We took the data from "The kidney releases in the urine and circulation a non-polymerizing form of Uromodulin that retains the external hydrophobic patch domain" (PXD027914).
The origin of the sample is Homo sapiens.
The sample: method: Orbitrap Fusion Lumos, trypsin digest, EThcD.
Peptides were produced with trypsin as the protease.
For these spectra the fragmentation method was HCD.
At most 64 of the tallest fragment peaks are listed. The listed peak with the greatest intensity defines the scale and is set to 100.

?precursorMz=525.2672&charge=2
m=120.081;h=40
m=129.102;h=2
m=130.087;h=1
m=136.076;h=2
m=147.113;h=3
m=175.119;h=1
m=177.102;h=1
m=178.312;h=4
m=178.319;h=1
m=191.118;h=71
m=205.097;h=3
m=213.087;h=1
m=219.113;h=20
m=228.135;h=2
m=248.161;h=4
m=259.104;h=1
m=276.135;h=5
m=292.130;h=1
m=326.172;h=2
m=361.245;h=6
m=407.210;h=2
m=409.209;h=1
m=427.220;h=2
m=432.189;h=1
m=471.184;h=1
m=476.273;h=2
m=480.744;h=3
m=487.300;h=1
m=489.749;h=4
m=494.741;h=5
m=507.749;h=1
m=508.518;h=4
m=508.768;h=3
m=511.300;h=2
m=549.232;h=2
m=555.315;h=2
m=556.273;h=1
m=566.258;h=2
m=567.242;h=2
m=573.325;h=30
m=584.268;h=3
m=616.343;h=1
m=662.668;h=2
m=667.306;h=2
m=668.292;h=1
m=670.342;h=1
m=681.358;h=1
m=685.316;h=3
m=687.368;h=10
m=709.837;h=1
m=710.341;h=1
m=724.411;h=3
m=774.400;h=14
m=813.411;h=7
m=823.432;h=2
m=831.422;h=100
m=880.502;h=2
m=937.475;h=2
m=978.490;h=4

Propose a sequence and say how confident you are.
AFGSNPN(deam)LTK (secure)

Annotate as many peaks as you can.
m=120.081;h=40 Imm-F
m=129.102;h=2 y1-H2O
m=130.087;h=1 y1-NH3
m=136.076;h=2 none
m=147.113;h=3 y1
m=175.119;h=1 none
m=177.102;h=1 internal FG-CO
m=178.312;h=4 none
m=178.319;h=1 none
m=191.118;h=71 a2
m=205.097;h=3 internal FG
m=213.087;h=1 internal PN(deam)
m=219.113;h=20 b2
m=228.135;h=2 none
m=248.161;h=4 y2
m=259.104;h=1 internal GSN
m=276.135;h=5 b3
m=292.130;h=1 internal FGS
m=326.172;h=2 internal PN(deam)L
m=361.245;h=6 y3
m=407.210;h=2 y8-H2O(2+)
m=409.209;h=1 none
m=427.220;h=2 internal PN(deam)LT
m=432.189;h=1 none
m=471.184;h=1 none
m=476.273;h=2 y4
m=480.744;h=3 y9-H2O(2+)
m=487.300;h=1 none
m=489.749;h=4 y9(2+)
m=494.741;h=5 none
m=507.749;h=1 none
m=508.518;h=4 none
m=508.768;h=3 none
m=511.300;h=2 none
m=549.232;h=2 none
m=555.315;h=2 y5-H2O
m=556.273;h=1 none
m=566.258;h=2 none
m=567.242;h=2 none
m=573.325;h=30 y5
m=584.268;h=3 none
m=616.343;h=1 none
m=662.668;h=2 none
m=667.306;h=2 none
m=668.292;h=1 none
m=670.342;h=1 y6-NH3
m=681.358;h=1 none
m=685.316;h=3 none
m=687.368;h=10 y6
m=709.837;h=1 none
m=710.341;h=1 none
m=724.411;h=3 none
m=774.400;h=14 y7
m=813.411;h=7 y8-H2O
m=823.432;h=2 none
m=831.422;h=100 y8
m=880.502;h=2 none
m=937.475;h=2 none
m=978.490;h=4 y9

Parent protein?
Carboxypeptidase N subunit 2 (CPN2, P22792), residues 68 to 77.